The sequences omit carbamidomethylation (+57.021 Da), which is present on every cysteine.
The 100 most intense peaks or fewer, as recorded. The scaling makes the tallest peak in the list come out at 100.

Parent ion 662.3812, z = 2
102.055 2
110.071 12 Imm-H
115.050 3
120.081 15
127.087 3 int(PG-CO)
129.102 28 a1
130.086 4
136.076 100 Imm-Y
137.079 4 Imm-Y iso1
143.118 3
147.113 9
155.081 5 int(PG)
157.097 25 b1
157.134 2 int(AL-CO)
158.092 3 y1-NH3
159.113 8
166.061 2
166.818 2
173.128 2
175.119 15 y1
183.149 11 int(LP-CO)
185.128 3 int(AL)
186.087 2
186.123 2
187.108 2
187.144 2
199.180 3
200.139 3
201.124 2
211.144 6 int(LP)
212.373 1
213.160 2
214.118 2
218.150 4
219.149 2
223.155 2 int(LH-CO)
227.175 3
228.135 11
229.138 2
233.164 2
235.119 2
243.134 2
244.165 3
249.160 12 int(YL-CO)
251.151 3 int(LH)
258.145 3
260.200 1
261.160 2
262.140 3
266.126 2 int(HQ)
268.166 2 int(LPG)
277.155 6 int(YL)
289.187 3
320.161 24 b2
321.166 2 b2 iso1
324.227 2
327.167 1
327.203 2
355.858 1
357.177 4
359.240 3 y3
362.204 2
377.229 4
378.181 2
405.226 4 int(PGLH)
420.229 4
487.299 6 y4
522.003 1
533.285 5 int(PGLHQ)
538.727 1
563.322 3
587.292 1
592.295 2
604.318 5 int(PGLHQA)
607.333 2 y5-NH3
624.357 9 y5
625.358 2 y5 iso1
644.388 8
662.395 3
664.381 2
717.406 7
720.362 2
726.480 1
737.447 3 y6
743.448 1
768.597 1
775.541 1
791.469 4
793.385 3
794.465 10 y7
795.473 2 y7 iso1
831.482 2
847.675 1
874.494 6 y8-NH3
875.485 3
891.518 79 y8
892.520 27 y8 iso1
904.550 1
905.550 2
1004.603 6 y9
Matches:
* (+43.01)-LYLPGLHQALR: 0.99
Modifications: carbamylation on the N-terminus
Chemical formula: C61H98N18O15
Error: +1.5 ppm
Bonds covered: 9 of 10
From protein: Apolipoprotein B receptor (APOBR, Q0VD83)
Residues: 6-16
Precursor neutral mass: 1322.748 Da
Stretches of unproven order: A9-L10

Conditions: The sample was sourced from Homo sapiens. Recorded for this sample: clinical group: histologically normal; time: adult; material: CD4+ T cells; extract: basic reversed-phase peptide fractionation; method: basic reversed-phase fractionation, LTQ Orbitrap Velos; fraction: 03. Protease: trypsin. Dissociation method: HCD.